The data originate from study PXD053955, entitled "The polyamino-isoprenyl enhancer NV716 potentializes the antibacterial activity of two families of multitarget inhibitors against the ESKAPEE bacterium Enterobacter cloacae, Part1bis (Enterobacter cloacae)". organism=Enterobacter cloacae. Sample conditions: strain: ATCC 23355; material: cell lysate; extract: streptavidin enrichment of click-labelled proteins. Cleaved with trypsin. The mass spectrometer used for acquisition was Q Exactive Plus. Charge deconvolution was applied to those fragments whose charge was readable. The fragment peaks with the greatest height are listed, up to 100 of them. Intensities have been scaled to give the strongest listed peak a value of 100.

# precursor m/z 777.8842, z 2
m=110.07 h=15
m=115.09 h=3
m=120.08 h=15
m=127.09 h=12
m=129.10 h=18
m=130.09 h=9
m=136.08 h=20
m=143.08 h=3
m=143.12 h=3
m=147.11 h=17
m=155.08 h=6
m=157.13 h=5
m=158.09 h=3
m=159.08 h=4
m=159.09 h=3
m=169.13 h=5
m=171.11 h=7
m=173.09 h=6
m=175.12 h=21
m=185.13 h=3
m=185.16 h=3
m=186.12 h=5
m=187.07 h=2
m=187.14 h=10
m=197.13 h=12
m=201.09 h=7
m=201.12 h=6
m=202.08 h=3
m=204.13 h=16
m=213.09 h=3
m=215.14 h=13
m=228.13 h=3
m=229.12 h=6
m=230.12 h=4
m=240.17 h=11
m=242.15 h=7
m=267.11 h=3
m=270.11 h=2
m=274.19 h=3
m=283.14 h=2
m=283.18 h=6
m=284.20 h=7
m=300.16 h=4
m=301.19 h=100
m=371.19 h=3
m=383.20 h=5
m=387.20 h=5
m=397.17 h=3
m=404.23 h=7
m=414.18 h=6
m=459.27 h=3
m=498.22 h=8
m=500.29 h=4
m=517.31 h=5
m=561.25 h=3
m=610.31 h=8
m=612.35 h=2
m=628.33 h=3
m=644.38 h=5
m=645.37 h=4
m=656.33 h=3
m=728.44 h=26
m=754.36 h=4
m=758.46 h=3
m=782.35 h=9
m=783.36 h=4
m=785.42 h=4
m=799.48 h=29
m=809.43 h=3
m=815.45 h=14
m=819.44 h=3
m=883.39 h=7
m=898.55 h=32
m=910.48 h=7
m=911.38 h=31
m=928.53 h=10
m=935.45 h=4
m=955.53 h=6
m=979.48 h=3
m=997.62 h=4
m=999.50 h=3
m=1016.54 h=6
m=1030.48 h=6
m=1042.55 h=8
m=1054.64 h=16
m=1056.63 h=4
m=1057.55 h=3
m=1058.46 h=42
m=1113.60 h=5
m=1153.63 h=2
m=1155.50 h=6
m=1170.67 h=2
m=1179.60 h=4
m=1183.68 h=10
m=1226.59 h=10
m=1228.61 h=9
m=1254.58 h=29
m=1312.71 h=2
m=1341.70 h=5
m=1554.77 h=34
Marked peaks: 301.19 (y(3)); 1058.46 (b(9)); 1554.77 (precursor); 911.38 (b(8)); 1254.58 (b(11)); 129.10 (y(1)-H2O); 147.11 (y(1)); 204.13 (y(2)); 120.08 (imm F); 110.07 (imm H); 1226.59 (a(11)); 782.35 (b(7)); 130.09 (y(1)-NH3); 498.22 (b(5)); 910.48 (y(8)); 883.39 (a(8)); 283.18 (y(3)-H2O); 1155.50 (b(10)); 414.18 (internal FHE); 383.20 (b(4)); 644.38 (y(6)); 186.12 (y(2)-H2O); 300.16 (internal ALD); 1057.55 (y(9)); 561.25 (internal FHEF); 270.11 (b(3))
Suggested sequence: (pyro)-QSALDFHEFPVPGK (prob. 99%)
Elemental formula: C73H103N17O21
Mass error: +1.5 ppm
Backbone bonds with an ion: 11 of 13
Measured neutral mass: 1553.754 Da